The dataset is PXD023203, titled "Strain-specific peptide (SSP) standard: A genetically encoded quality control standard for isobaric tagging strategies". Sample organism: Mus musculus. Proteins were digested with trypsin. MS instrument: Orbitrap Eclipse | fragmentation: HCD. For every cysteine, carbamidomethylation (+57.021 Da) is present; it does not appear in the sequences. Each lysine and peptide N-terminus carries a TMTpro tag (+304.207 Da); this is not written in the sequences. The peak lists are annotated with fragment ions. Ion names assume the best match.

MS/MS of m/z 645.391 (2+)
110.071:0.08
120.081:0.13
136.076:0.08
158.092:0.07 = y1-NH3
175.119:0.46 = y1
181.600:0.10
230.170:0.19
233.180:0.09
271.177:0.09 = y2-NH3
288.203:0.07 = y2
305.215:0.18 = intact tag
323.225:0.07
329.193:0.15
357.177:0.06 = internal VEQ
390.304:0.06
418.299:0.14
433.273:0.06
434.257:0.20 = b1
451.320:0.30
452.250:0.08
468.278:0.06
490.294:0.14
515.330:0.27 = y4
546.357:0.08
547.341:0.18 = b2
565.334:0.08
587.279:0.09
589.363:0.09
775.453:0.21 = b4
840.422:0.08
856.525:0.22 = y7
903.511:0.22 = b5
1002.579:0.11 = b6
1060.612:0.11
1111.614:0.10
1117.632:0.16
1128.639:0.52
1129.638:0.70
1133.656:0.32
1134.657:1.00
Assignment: EIVEQVIR (99%)
Mods: only the fixed ones | Matched intensity: 32% | Backbone bonds with an ion: 6 of 7 | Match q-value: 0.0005 | Source protein: Hydroxylysine kinase (Hykk, Q5U5V2) | Residues the ladder does not order: V3-E4